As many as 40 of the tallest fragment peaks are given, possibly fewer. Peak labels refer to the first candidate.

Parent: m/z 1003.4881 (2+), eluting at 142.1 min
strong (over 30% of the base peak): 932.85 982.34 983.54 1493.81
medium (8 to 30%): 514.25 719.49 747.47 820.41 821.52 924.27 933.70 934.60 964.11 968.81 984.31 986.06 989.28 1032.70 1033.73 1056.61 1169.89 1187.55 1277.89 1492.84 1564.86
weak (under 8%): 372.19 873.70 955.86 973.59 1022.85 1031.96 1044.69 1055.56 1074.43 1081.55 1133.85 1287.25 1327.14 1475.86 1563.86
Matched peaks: 719.49 = y6+ | 820.41 = y7+ | 1032.70 = y9+ | 1133.85 = y10+ | 1492.84 = y13+ | 1563.86 = y14+ | 932.85 = y17++ | 514.25 = b5+ | 873.70 = b8+ | 1475.86 = y13-NH3+ | 1055.56 = b10-H2O+ | 1056.61 = b10-NH3+ | 821.52 = y7+ 13C
Call: [+43.0058]-VGDQAPDFTVLTNSLEEK - 0.35; or something unlisted - 0.65

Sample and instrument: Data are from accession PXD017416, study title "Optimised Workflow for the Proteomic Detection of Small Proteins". Sample: Bacillus subtilis subsp. subtilis str. 168. Sample details: strain: 168 trp+; material: cells; extract: Lys-C digest; method: LTQ Orbitrap Elite, CID. Method used for fragmentation: CID. Low-resolution MS/MS; allow 0.5 m/z on fragment masses.